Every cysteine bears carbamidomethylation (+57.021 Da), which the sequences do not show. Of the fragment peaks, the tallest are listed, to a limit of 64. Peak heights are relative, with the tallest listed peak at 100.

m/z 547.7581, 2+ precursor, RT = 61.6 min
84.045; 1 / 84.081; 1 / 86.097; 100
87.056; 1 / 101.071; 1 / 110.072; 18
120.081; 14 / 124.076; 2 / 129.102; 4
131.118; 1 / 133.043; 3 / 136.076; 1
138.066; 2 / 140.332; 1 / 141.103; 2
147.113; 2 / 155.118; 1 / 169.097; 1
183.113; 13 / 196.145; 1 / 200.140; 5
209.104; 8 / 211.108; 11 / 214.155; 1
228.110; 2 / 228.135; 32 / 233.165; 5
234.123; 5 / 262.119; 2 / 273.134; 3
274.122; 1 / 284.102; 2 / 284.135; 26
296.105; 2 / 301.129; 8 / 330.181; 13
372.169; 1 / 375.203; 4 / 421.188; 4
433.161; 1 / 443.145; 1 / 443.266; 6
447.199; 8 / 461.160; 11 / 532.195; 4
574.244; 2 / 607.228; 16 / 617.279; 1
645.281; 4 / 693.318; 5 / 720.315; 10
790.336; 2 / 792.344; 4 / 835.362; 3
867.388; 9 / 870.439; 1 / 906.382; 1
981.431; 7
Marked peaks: 284.135 is y3, 447.199 is y4, 607.228 is y5, 720.315 is y6, 867.388 is y7, 981.431 is y8, 228.135 is b2, 375.203 is b3, 211.108 is b2-NH3, 200.140 is a2, 209.104 is internal HA, 234.123 is internal NF-CO, 262.119 is internal NF, 273.134 is internal YH-CO, 274.122 is internal LC, 301.129 is internal YH, 372.169 is internal YHA, 421.188 is internal FLC, 461.160 is internal CYH, 532.195 is internal CYHA, 574.244 is internal LCYH, 86.097 is L/I immonium, 87.056 is N immonium, 110.072 is H immonium, 120.081 is F immonium, 133.043 is C(cam) immonium, 136.076 is Y immonium
What it could be:
#1 INFLCYHAG (confidence 0.50)
#2 LNFLCYHAG (confidence 0.50)
Leucine and isoleucine cannot be told apart here.
Precursor neutral mass: 1093.502 Da

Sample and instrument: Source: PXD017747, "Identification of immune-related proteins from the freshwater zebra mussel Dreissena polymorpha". The sample derives from Dreissena polymorpha. The proteins underwent trypsin digestion. MS used: Q Exactive HF.